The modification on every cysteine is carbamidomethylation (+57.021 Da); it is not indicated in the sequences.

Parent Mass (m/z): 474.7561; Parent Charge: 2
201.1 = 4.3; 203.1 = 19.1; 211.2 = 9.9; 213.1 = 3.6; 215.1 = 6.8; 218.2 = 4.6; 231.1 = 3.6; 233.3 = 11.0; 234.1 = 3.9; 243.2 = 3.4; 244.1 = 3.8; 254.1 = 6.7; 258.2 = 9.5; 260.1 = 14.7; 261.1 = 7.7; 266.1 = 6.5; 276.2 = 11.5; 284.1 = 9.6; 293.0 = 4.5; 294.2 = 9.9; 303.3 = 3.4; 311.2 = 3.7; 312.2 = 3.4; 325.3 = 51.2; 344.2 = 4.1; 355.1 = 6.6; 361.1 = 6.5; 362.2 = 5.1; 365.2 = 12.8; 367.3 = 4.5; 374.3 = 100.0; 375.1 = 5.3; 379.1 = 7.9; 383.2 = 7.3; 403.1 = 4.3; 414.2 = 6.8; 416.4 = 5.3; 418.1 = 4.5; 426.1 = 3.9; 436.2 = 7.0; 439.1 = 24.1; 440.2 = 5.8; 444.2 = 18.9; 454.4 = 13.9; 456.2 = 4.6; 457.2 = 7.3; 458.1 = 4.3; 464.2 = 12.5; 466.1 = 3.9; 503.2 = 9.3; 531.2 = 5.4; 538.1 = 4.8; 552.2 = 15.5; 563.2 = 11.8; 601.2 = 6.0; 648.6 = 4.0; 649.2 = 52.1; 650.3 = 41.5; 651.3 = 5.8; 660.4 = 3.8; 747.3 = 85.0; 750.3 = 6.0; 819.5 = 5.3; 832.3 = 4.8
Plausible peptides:
* EGLPLYEK | 95%
Mods: none | Calculated mass: 947.4964 Da | Error: +1.3 ppm | Explained intensity: 24% | Backbone bonds with an ion: 5 of 7 | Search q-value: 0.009
Fragment matches: 276.2 [y2]; 439.1 [y3]; 552.2 [y4]; 649.2 [y5]; 325.3 [y5^2]; 819.5 [y7]; 258.2 [y2-18]; 379.1 [b4-18]; 440.2 [y3+i]

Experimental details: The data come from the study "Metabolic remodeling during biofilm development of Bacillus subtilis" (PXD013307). Sample: Bacillus subtilis subsp. subtilis NCIB 3610 = ATCC 6051 = DSM 10. Conditions of this sample: strain: NCIB 3610; material: pellicle biofilm cells; time: 28 h. The proteins were cleaved with trypsin. The fragmentation method was HCD. Low-resolution MS/MS; allow 0.5 m/z on fragment masses.